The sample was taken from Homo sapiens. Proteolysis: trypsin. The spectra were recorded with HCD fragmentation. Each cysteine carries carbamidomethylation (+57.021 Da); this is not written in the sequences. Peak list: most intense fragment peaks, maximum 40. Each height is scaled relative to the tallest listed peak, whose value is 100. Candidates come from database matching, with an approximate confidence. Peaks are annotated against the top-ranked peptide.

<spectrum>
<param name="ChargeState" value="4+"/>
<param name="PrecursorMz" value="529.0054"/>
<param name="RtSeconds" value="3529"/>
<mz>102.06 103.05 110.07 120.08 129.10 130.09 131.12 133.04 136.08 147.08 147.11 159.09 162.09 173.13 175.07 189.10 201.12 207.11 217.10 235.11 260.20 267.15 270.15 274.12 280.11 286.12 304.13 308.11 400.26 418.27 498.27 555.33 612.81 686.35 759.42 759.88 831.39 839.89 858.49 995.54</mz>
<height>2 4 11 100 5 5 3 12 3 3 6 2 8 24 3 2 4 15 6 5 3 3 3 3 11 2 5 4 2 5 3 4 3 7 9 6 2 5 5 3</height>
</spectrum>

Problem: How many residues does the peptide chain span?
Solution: A total of 18 residues.

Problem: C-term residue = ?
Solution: K, lysine.

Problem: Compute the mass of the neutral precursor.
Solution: 2111.992 Da, calculated as (m/z − 1.00728) × 4.

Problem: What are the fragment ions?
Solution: 147.11 -> y1, 260.20 -> y2, 418.27 -> y4, 555.33 -> y5, 759.42 -> y7, 858.49 -> y8, 995.54 -> y9, 498.27 -> y9²⁺, 612.81 -> y11²⁺, 686.35 -> y12²⁺, 759.88 -> y13²⁺, 839.89 -> y14²⁺, 235.11 -> b2, 129.10 -> y1-H2O, 130.09 -> y1-NH3, 400.26 -> y4-H2O, 201.12 -> y4-NH3²⁺, 831.39 -> y14-NH3²⁺, 217.10 -> b2-H2O, 304.13 -> b3-H2O, 207.11 -> a2, 147.08 -> int. SS-CO, 175.07 -> int. SS, 274.12 -> int. LC, 280.11 -> int. CF-CO, 308.11 -> int. CF, 110.07 -> imm(H), 120.08 -> imm(F), 133.04 -> imm(C(cam))

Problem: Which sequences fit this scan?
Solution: FSSLCFFNDHVGFHGTIK
Confidence: 99%

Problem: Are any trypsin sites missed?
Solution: Missed cleavages: none.

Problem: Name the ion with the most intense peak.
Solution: Ion: imm(F). m/z: 120.08. Corresponds to the immonium ion of phenylalanine.